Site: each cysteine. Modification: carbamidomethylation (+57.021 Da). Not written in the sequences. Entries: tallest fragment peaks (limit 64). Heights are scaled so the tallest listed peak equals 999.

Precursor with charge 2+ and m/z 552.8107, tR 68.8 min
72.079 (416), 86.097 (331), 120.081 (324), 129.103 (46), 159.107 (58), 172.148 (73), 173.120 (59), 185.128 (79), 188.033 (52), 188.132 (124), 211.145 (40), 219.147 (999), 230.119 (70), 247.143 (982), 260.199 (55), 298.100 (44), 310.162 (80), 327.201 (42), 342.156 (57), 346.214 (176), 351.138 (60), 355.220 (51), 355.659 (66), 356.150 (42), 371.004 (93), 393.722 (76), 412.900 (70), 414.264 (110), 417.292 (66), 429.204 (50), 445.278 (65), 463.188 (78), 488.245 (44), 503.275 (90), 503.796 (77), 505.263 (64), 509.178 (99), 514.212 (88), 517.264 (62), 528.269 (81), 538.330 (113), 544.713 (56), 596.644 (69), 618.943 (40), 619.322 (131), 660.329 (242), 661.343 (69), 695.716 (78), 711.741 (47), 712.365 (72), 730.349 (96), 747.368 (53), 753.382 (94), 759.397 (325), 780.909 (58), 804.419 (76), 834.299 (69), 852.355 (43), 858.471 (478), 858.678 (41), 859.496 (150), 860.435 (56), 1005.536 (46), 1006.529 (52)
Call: VFVVDMPGLK
Confidence: high
Lower-ranked matches: none
Modified residues: none
Mass error: +1.8 ppm
Share of listed intensity explained: 58%
Bond coverage: 6 of 9
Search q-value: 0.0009
Source protein: SHSP domain-containing protein (L484_003777, W9QZZ7)
Precursor neutral mass: 1103.607 Da
Peak annotations: 219.147 (a2), 247.143 (b2), 858.471 (y8), 72.079 (immonium V), 86.097 (immonium L/I), 759.397 (y7), 120.081 (immonium F), 660.329 (y6), 346.214 (b3), 414.264 (y4), 503.275 (y9++), 445.278 (b4), 260.199 (y2), 129.103 (y1-H2O), 1005.536 (y9)

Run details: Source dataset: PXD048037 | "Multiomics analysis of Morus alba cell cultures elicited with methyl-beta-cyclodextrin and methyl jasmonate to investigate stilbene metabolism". The sample is from Morus alba. Sample conditions: material: suspension culture cells; extract: total protein, phenol extraction, tryptic digest. Proteins were digested with trypsin. Measured on 6550 iFunnel Q-TOF LC/MS (CID).